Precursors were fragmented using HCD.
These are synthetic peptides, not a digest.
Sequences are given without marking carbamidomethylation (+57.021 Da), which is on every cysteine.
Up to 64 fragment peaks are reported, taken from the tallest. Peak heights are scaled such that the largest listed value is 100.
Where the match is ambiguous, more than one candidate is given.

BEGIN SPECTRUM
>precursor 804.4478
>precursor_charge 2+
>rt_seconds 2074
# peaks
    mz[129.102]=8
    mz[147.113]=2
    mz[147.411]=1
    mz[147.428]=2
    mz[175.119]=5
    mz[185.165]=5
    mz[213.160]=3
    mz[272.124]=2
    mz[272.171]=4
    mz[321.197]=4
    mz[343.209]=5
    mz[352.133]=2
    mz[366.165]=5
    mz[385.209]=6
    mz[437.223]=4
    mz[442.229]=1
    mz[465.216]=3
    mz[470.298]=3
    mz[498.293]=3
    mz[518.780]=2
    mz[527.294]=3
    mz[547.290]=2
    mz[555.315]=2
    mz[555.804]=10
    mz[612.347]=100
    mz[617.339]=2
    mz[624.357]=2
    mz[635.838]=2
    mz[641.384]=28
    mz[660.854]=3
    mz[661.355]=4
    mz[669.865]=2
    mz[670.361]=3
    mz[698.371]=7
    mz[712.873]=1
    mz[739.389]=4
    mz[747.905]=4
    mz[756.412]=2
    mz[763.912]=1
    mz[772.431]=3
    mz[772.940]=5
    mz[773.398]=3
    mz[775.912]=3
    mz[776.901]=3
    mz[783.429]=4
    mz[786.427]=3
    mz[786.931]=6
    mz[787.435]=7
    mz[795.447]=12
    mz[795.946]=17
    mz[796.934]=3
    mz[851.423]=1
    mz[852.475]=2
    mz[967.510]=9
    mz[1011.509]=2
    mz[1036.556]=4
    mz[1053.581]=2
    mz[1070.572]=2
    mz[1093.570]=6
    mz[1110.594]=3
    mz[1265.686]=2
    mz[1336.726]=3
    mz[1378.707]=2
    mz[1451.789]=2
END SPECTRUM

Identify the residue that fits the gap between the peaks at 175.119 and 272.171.
The spacing comes out at 97.052. That corresponds to proline (P), residue mass 97.053.

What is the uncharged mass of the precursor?
Evaluating 2 × (m/z − 1.00728) gives 1606.881 Da.

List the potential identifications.
LVGDLGPSLDAARAPR [firm, 99%]

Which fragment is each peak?
612.347 [y12++] | 641.384 [y6] | 795.946 [prec-H2O++ isotope] | 795.447 [prec-H2O++] | 555.804 [y11++] | 967.510 [b10] | 698.371 [y14++] | 1093.570 [y11-NH3] | 385.209 [b4] | 185.165 [a2] | 175.119 [y1] | 343.209 [y3] | 272.171 [y2] | 661.355 [y13-H2O++ isotope] | 747.905 [y15++] | 1036.556 [y10-NH3] | 213.160 [b2] | 498.293 [b5] | 527.294 [y10++] | 1110.594 [y11] | 1336.726 [b14] | 660.854 [y13-H2O++] | 670.361 [y13++ isotope] | 470.298 [a5] | 1265.686 [b13] | 1053.581 [y10] | 756.412 [y7] | 624.357 [y6-NH3] | 669.865 [y13++] | 1378.707 [y14-NH3] | 555.315 [b6] | 852.475 [b9] | 547.290 [y11-NH3++] | 518.780 [y10-NH3++] | 272.124 [int VGD]